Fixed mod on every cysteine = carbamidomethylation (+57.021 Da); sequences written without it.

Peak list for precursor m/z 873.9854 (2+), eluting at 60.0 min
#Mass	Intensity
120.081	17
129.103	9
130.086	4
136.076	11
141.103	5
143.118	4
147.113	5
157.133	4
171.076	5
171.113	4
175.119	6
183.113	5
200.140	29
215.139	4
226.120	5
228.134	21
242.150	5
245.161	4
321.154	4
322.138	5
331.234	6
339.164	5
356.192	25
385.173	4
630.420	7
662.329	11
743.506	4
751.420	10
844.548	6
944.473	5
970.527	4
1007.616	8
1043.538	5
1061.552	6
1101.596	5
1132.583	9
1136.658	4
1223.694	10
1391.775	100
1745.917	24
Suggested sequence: none found
Precursor neutral mass: 1745.956 Da

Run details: The sample was obtained from Homo sapiens. FFPE kidney sections; glomeruli laser-microdissected, heat-extracted in Tris/zwittergent, reduced (TCEP), alkylated, trypsin/LysC digested; nanoLC C18 80-min gradient, DDA on Orbitrap Exploris 480 or Q Exactive HF. Conditions of this sample: material: laser-microdissected glomeruli (FFPE kidney biopsy). The proteins underwent trypsin digestion.